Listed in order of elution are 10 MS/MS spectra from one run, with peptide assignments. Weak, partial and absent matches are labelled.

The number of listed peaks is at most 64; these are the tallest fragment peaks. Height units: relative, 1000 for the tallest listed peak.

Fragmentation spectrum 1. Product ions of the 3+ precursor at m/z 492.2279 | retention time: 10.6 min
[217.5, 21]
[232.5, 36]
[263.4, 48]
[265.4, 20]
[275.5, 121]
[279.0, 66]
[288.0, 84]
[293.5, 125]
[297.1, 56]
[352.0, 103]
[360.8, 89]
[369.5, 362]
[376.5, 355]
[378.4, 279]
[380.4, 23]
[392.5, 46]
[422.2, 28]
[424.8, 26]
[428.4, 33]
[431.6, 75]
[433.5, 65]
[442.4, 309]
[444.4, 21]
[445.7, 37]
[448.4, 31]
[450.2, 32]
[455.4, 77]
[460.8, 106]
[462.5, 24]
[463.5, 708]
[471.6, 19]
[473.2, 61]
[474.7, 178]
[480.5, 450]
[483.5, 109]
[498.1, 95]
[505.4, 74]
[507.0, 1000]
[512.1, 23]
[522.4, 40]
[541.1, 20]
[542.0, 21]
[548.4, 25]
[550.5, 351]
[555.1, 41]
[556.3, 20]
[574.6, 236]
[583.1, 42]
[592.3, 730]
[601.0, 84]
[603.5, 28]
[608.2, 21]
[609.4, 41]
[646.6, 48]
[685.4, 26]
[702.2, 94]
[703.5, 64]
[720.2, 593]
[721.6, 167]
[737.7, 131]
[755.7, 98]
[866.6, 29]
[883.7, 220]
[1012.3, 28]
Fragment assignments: 376.5: y1 +K(tmt) | 463.5: y2 +S | 755.7: y4 +YE | 378.4: y4 2+ | 883.7: y5 +Q | 601.0: y8 2+ +SET | 275.5: b2 +NC(cam) | 360.8: b6 2+ | 507.0: b8 2+ +YE | 550.5: b9 2+ +S | 574.6: y3-H2O | 737.7: y4-H2O | 288.0: b5-H2O 2+ | 352.0: b6-H2O 2+ | 498.1: b8-H2O 2+ | 442.4: y5 2+ or b7 2+ | 592.3: b5 or y3
Sequences that fit:
1. NC(cam)SETQYESK(tmt) (99%)

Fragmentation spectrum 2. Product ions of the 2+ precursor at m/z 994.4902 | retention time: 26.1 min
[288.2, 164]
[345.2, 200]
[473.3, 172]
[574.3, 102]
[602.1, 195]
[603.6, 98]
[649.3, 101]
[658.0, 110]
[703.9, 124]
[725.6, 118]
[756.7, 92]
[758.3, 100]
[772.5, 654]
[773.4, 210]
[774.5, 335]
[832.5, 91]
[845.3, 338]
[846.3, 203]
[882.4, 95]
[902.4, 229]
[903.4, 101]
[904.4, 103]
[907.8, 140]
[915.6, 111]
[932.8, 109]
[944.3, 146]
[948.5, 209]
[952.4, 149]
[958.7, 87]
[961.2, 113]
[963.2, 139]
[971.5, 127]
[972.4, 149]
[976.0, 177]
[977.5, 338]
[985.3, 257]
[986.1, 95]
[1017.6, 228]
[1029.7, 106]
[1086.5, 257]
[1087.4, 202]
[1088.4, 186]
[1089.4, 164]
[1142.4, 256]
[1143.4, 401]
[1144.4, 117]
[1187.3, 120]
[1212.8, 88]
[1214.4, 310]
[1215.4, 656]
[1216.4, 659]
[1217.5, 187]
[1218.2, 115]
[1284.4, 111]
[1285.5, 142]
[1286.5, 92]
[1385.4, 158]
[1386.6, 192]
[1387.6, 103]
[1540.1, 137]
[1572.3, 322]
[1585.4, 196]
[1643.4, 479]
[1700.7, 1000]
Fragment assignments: 288.2: y2 +LR | 772.5: y7 | 972.4: y9 +AQ(deam) | 1086.5: y11 +GG | 1143.4: y12 +G | 1214.4: y13 +A | 1285.5: y14 +A | 1386.6: y15 +T | 758.3: y16 2+ +E | 1572.3: y17 +G | 1643.4: y18 +A | 345.2: b1 +(tmt)-D | 473.3: b3 +AG | 602.1: b4 +E | 774.5: b6 +TA | 845.3: b7 +A | 902.4: b8 +G | 1216.4: b12 | 1585.4: b16 | 1700.7: b17 +D | 985.3: precursor-H2O 2+ | 773.4: y7 13C | 846.3: b7 13C | 903.4: b8 13C | 1144.4: y12 13C | 1217.5: b12 13C | 1286.5: y14 13C | 1387.6: y15 13C
Sequences that fit:
1. (tmt)-DAGETAAGGGAQ(deam)PSGQDLR (75%)
2. (tmt)-DAGETAAGGGAQPSGQ(deam)DLR (15%)

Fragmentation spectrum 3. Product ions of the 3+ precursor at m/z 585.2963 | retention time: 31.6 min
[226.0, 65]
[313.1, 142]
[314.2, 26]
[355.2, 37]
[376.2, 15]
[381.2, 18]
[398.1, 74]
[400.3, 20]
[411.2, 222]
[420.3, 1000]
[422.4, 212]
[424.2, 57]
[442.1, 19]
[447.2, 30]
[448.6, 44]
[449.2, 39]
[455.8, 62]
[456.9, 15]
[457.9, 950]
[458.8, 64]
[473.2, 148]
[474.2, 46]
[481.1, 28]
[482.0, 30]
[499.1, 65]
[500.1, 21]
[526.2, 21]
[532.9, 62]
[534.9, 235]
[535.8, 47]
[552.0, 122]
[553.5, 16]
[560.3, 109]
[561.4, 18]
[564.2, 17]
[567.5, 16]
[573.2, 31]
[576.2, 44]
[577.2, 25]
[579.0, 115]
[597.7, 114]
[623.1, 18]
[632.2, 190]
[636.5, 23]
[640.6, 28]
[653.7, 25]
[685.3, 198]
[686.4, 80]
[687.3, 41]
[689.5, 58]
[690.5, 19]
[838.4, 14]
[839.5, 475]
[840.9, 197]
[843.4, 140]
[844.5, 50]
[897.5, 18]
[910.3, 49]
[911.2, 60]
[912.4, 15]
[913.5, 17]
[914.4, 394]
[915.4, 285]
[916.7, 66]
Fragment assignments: 447.2: y4 | 576.2: y5 +E | 689.5: y6 +L | 843.4: y8 +PG | 422.4: y8 2+ | 534.9: y10 2+ +PQ | 455.8: b7 2+ | 532.9: b9 2+ +PG | 685.3: b5 or y13 2+ | 579.0: precursor-H2O 3+ | 690.5: y6 13C | 844.5: y8 13C
Sequences that fit:
1. (tmt)-GPDGEPQPGLESQGR as its M+1 isotope (70%)

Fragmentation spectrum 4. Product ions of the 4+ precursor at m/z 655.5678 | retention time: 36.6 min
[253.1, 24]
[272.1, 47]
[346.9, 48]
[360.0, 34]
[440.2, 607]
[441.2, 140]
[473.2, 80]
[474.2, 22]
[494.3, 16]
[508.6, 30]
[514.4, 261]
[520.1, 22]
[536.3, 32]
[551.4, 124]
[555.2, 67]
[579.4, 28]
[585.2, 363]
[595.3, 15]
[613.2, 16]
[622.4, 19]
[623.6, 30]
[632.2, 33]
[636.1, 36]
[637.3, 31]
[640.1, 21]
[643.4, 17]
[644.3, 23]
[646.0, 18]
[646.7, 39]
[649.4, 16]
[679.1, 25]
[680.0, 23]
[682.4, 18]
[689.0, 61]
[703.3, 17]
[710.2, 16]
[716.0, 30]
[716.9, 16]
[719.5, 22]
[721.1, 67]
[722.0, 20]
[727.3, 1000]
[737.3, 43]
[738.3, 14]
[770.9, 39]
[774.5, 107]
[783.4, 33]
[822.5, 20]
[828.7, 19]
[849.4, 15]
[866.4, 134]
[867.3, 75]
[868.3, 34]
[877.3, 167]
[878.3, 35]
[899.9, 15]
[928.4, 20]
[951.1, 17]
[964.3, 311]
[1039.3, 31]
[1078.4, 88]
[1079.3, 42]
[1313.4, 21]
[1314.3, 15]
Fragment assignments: 272.1: y2 +PR | 440.2: y4 +PA | 555.2: y5 +D | 877.3: y9 | 536.3: y11 2+ +PP | 727.3: y14 2+ +PRE | 770.9: y15 2+ +S | 514.4: y15 3+ | 585.2: y17 3+ +PD | 473.2: b3 +(tmt)-GAD | 737.3: b5 +YT | 866.4: b6 +E | 1078.4: b8 +PD | 774.5: b12 2+ | 928.4: b16 2+ | 964.3: b17 2+ +A | 441.2: y4 13C | 474.2: b3 13C | 738.3: b5 13C | 867.3: b6 13C | 878.3: y9 13C | 1079.3: b8 13C
Sequences that fit:
1. (tmt)-GADYTEPDSPREPPGGAHDPAPR as its M+1 isotope (99%)

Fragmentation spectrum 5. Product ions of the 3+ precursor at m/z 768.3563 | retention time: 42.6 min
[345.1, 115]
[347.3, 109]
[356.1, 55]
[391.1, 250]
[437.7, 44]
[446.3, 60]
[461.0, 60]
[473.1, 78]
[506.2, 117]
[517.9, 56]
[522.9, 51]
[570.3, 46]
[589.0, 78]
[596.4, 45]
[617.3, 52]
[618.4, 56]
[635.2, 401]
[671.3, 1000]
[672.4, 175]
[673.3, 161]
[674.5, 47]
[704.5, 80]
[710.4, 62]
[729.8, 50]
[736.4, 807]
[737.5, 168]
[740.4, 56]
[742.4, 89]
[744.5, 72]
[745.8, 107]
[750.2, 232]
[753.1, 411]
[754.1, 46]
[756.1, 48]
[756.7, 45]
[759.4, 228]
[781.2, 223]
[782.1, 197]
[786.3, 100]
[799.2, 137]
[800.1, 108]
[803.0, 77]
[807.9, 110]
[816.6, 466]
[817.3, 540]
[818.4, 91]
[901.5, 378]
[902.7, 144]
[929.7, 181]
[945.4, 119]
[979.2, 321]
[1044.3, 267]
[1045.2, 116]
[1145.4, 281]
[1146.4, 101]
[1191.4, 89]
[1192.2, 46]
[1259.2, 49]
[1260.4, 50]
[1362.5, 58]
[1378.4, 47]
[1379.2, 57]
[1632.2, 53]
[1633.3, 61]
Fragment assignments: 347.3: y3 +N(deam)GR | 446.3: y4 +V | 671.3: y7 +PGA | 742.4: y8 +A | 817.3: b7 | 437.7: b8 2+ +G | 945.4: b9 +A | 753.1: b15 2+ | 781.2: b16 2+ +G | 816.6: b17 2+ +A | 929.7: b20 2+ +PGA | 979.2: b21 2+ +V | 807.9: b17-H2O 2+ | 672.4: y7 13C | 818.4: b7 13C
Sequences that fit:
1. (tmt)-AGDTGDAGAVGC(cam)GDAGAPGAVN(deam)GR (80%)

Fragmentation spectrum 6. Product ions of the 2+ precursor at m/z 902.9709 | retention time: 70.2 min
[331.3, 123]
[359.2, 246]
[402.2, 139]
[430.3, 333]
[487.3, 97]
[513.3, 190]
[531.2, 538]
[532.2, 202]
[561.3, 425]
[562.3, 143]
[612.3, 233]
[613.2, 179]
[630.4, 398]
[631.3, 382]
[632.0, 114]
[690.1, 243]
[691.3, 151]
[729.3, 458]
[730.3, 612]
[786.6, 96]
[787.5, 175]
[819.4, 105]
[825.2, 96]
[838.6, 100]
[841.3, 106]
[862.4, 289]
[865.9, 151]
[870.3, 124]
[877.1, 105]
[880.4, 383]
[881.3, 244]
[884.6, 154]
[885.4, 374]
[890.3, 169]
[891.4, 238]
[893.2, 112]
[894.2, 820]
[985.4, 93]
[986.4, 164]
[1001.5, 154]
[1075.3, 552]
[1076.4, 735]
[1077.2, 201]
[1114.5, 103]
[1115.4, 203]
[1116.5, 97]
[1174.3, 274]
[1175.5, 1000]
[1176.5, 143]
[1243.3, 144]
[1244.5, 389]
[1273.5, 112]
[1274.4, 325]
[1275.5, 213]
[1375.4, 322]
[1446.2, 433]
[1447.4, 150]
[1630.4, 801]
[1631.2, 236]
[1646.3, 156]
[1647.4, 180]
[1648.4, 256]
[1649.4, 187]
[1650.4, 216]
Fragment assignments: 561.3: y5 | 690.1: y6 +E | 819.4: y7 +E | 890.3: y8 +A | 1075.3: y10 +GQ | 1174.3: y11 +V | 1273.5: y12 +V | 359.2: b1 +(tmt)-E | 430.3: b2 +A | 531.2: b3 +T | 630.4: b4 +V | 729.3: b5 +V | 786.6: b6 +G | 985.4: b8 +QA | 1114.5: b9 +E | 513.3: b3-H2O | 612.3: b4-H2O | 331.3: a1 | 402.2: a2 | 893.2: precursor-H2O 2+ | 532.2: b3 13C | 562.3: y5 13C
Sequences that fit:
1. (tmt)-EATVVGQAEEATVDR as its M+1 isotope (95%)

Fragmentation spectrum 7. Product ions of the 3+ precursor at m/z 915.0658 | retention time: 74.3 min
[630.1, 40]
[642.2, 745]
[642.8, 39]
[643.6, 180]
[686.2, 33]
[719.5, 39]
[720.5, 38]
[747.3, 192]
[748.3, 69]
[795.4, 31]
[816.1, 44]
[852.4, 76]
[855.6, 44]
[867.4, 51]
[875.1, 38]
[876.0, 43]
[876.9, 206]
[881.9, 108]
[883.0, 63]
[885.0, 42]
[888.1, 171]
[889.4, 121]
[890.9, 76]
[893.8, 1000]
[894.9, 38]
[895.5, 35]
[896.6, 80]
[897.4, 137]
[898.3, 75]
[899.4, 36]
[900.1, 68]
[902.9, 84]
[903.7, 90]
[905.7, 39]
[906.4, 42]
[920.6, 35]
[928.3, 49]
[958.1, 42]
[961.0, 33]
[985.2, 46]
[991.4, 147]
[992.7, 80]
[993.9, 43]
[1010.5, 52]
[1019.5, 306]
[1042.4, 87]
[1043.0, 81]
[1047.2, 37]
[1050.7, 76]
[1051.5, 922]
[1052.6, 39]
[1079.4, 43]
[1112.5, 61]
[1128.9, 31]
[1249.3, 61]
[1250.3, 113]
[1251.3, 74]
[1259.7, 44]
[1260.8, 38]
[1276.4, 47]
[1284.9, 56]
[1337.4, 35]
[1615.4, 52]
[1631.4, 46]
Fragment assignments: 642.2: y5 | 888.1: y7 +MD | 1112.5: y9 +HS | 876.9: y15 2+ | 991.4: b7 | 1250.3: b10 +GSD | 1337.4: b11 +S | 928.3: b15 2+ | 1051.5: b17 2+ +MD | 1284.9: b21 2+ | 1042.4: b17-H2O 2+ | 747.3: b5 or y12 2+ | 1251.3: b10 13C
Sequences that fit:
1. (tmt)-ASETEEN(deam)GSDSFM(ox)HSMDPQLER (90%)

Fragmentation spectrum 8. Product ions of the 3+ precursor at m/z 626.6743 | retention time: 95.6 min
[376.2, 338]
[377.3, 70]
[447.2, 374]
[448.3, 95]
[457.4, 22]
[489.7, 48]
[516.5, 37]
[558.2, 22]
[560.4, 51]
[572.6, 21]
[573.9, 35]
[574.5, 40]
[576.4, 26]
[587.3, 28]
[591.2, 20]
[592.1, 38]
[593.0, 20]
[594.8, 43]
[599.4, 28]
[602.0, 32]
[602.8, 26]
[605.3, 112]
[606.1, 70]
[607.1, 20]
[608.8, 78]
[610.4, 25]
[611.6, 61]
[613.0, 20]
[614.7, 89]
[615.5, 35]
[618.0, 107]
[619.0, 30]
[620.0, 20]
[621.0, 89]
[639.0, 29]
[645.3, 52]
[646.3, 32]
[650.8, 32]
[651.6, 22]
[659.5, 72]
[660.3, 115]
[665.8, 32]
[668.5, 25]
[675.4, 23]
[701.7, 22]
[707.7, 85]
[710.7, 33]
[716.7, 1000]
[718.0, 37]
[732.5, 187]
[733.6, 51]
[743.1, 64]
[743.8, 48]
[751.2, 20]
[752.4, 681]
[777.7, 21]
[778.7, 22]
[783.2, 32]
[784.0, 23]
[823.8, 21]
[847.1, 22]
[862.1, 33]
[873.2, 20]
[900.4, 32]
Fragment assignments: 376.2: y1 +K(tmt) | 447.2: y2 +A | 560.4: y3 +L | 675.4: y4 +D | 457.4: b2 +(tmt)-NL | 645.3: b4 +TS | 900.4: b7 +SPA | 660.3: b11 2+ | 716.7: b12 2+ +L | 732.5: y5 or b5 | 621.0: precursor-H2O 3+ | 377.3: y1 13C | 448.3: y2 13C
Sequences that fit:
1. (tmt)-NLTSSPAMN(deam)GDLAK(tmt) (90%)

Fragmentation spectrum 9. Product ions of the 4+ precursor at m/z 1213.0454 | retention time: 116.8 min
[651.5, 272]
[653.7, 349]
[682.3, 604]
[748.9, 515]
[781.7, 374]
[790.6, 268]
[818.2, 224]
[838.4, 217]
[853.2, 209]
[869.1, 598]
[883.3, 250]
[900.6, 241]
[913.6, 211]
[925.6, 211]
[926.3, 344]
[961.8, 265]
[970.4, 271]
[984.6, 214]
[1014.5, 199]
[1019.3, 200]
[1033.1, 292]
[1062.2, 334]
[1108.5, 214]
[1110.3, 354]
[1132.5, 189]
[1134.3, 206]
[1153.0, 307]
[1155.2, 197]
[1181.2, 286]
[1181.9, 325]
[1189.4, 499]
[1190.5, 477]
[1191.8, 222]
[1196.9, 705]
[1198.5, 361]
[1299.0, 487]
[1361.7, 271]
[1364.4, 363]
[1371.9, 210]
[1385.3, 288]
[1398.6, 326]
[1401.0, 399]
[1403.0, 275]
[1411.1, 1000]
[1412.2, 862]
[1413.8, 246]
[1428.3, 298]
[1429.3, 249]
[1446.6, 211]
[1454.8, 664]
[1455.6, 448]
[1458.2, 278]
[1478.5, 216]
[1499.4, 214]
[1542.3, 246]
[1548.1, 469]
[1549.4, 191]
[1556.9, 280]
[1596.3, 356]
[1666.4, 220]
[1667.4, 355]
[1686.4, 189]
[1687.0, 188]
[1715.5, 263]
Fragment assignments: 651.5: y3 +C(cam)DK(tmt) | 1108.5: y7 | 682.3: y10 2+ +PSA | 1411.1: y23 2+ | 1454.8: y24 2+ +S | 1371.9: b22 2+ | 1556.9: b26 2+ | 1478.5: y11 or b10-H2O
Sequences that fit:
1. (tmt)-YQC(cam)ESENLNEVASDASPESQNC(cam)SVALQEDPSAEQTVC(cam)DK(tmt) as its M+2 isotope (30%)
2. (tmt)-YQC(cam)ESENLNEVASDASPESQN(deam)C(cam)SVALQEDPSAEQTVC(cam)DK(tmt) as its M+1 isotope (5%)
3. (tmt)-YQC(cam)ESEN(deam)LNEVASDASPESQNC(cam)SVALQEDPSAEQTVC(cam)DK(tmt) as its M+1 isotope (5%)
4. (tmt)-YQC(cam)ESENLN(deam)EVASDASPESQNC(cam)SVALQEDPSAEQTVC(cam)DK(tmt) as its M+1 isotope (5%)
Either deamidation, or the instrument picked a heavier isotope.

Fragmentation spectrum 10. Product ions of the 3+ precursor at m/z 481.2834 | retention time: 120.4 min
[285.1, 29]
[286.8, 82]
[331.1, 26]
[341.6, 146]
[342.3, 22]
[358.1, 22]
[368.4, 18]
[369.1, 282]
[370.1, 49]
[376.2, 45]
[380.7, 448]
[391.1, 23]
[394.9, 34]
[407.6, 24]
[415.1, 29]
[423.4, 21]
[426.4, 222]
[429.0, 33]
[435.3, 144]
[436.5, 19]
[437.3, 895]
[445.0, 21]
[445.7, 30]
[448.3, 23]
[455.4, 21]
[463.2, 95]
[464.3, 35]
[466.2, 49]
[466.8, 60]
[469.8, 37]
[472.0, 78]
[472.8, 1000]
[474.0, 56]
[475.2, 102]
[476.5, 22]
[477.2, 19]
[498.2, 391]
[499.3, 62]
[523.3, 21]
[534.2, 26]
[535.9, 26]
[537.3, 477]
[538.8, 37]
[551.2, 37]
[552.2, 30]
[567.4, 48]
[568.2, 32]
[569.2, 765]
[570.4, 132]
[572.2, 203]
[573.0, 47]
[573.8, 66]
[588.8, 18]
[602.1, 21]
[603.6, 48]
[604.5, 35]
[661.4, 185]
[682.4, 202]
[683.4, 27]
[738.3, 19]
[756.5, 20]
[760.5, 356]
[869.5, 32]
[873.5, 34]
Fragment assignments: 369.1: y3 +PPR | 498.2: y4 +E | 569.2: y5 +A | 285.1: y5 2+ | 682.4: y6 +L | 341.6: y6 2+ | 661.4: b4 | 760.5: b5 +V | 380.7: b5 2+ | 873.5: b6 +L | 437.3: b6 2+ | 472.8: b7 2+ +A | 537.3: b8 2+ +E | 475.2: precursor-H2O 3+ | 370.1: y3 13C | 499.3: y4 13C | 683.4: y6 13C
Sequences that fit:
1. (tmt)-AFVNVLAEPPR (99%)

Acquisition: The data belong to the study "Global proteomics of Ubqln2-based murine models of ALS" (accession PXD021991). Species listed for the study: Homo sapiens and Mus musculus. The sample: material: hippocampus; tmt channels: Ubqln2 knockout and wild type littermates mixed; method: TMT10-plex SPS-MS3, Orbitrap Fusion; fraction: 4. Proteins were subjected to digestion with trypsin. Fragmented using CID. Expect fragment mass errors of up to 0.5 m/z.